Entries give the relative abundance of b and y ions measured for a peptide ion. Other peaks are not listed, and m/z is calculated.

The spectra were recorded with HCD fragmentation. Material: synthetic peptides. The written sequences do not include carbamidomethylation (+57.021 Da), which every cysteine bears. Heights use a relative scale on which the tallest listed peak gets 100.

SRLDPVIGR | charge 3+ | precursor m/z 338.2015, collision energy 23
173.116	3	y3 2+
175.119	8	y1
232.140	17	y2
236.629	4	b4 2+
244.140	1	b2
271.176	5	y5 2+
285.156	8	b5 2+
334.690	2	b6 2+
345.224	100	y3
357.224	2	b3
444.293	7	y4
472.251	46	b4
541.346	3	y5
569.304	56	b5
668.373	13	b6

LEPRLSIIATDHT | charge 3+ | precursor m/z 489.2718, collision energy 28
120.066	2	y1
243.134	19	b2
257.124	5	y2
329.164	2	y6 2+
348.706	2	b6 2+
372.151	3	y3
405.248	2	b7 2+
473.199	7	y4
544.236	21	y5
612.341	100	y11 2+
657.320	7	y6
676.862	6	y12 2+
696.404	6	b6
809.488	15	b7
922.572	1	b8

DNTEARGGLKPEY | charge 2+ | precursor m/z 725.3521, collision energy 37
182.081	10	y1
230.077	26	b2
311.124	14	y2
331.125	8	b3
408.177	98	y3
460.167	4	b4
495.772	2	y9 2+
531.205	3	b5
536.271	7	y4
570.294	19	b11 2+
634.815	2	b12 2+
667.839	2	y12 2+
687.306	12	b6
744.327	3	b7
801.349	11	b8
914.433	27	b9
919.500	2	y8
990.537	4	y9
1042.528	100	b10
1119.579	3	y10
1220.627	2	y11

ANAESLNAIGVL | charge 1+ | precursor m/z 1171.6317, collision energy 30
186.087	36	b2
257.124	26	b3
473.199	18	b5
586.283	37	b6
700.326	36	b7
771.363	100	b8
884.447	19	b9
941.469	7	b10
1040.537	7	b11

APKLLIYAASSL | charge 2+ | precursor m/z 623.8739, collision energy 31
132.102	39	y1
169.097	7	b2
219.134	100	y2
297.192	12	b3
306.166	22	y3
377.203	7	y4
400.257	11	b7 2+
410.276	23	b4
435.776	23	b8 2+
448.240	6	y5
471.295	5	b9 2+
514.811	2	b10 2+
523.360	42	b5
611.304	6	y6
636.444	71	b6
799.508	53	b7
870.545	60	b8
941.582	45	b9
1028.614	21	b10
1078.651	2	y10
1115.646	5	b11

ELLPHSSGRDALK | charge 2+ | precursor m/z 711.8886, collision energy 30
147.113	6	y1
243.134	26	b2
260.197	2	y2
331.234	4	y3
356.218	2	b3
485.757	14	y9 2+
534.283	100	y10 2+
582.294	4	b11 2+
590.825	15	y11 2+
638.836	6	b12 2+
647.367	3	y12 2+
659.383	2	y6
746.416	6	y7
833.448	19	y8
970.506	7	y9
1067.559	38	y10
1092.543	2	b10
1180.643	2	y11
1276.664	3	b12

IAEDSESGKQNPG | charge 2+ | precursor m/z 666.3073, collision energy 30
173.092	100	y2
185.128	37	b2
287.135	7	y3
314.171	10	b3
415.194	4	y4
429.198	10	b4
516.230	8	b5
543.289	6	y5
600.310	10	y6
687.342	25	y7
816.385	10	y8
903.417	17	y9
1018.444	17	y10
1045.480	9	b10
1147.486	10	y11
1159.523	33	b11
1218.523	8	y12

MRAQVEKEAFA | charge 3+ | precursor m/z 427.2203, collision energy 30
237.123	21	y2
244.126	8	b4 2+
288.149	14	b2
359.186	10	b3
422.229	7	b7 2+
486.750	40	b8 2+
487.245	88	b4
522.269	100	b9 2+
565.298	18	y5
574.807	7	y10 2+
586.313	43	b5
595.803	14	b10 2+
694.341	15	y6
715.356	73	b6
793.409	5	y7
843.451	18	b7
972.493	5	b8

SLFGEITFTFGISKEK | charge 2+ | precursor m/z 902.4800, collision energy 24
147.113	9	y1
201.123	13	b2
276.155	6	y2
348.192	9	b3
404.250	5	y3
491.282	20	y4
534.256	24	b5
647.340	13	b6
661.388	13	y6
700.377	7	y12 2+
728.888	23	y13 2+
748.388	10	b7
802.422	100	y14 2+
808.456	17	y7
909.504	21	y8
996.504	5	b9
1056.572	27	y9
1157.620	66	y10
1200.594	5	b11
1270.704	33	y11
1399.747	6	y12
1456.768	22	y13
1603.837	9	y14
1657.847	5	b15

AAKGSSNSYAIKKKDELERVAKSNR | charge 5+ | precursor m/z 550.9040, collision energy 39
143.081	13	b2
175.119	50	y1
271.176	6	b3
289.162	4	y2
308.656	3	b7 2+
328.198	8	b4
352.172	4	b8 2+
358.212	2	y9 3+
376.194	12	y3
401.226	3	y10 3+
415.230	8	b5
415.751	17	y7 2+
480.273	8	y8 2+
482.267	4	y12 3+
502.262	18	b6
504.289	12	y4
524.965	14	y13 3+
536.815	26	y9 2+
567.664	40	y14 3+
575.326	16	y5
601.336	76	y10 2+
605.358	21	y15 3+
616.305	15	b7
629.037	38	y16 3+
658.849	61	y11 2+
674.394	15	y6
683.392	14	y17 3+
703.337	12	b8
712.403	9	y18 3+
722.897	100	y12 2+
750.417	2	y19 3+
786.944	100	y13 2+
792.440	3	b22 3+
821.450	3	b23 3+
827.445	4	y22 3+
830.495	2	y7
850.992	51	y14 2+
907.534	11	y15 2+
943.053	12	y16 2+
1024.584	2	y17 2+